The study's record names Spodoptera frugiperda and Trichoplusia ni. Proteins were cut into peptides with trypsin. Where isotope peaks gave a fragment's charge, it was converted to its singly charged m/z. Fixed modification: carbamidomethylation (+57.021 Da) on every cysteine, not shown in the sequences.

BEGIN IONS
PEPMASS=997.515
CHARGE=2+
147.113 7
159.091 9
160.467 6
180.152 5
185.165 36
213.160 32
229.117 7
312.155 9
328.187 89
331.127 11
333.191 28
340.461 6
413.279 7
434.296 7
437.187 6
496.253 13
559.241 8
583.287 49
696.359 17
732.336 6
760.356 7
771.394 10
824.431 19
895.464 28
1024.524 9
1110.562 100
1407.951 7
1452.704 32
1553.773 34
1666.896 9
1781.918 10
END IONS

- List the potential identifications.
  IVDLTNDISQAQISYWK, 99%

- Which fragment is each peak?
  147.113: y1 +K
333.191: y2 +W
496.253: y3 +Y
583.287: y4 +S
696.359: y5 +I
824.431: y6 +Q
895.464: y7 +A
1110.562: y9 +SQ
1452.704: y12 +NDI
1553.773: y13 +T
213.160: b2 +IV
328.187: b3 +D
771.394: b7
185.165: a2
229.117: internal-DL
331.127: internal-TND
159.091: imm(W)

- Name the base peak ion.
  You are looking at y9 at m/z 1110.562, which corresponds to the last 9 residues (SQAQISYWK), charge 1+.

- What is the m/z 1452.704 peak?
  m/z 1452.704 represents y12, namely the last 12 residues (NDISQAQISYWK), charge 1+.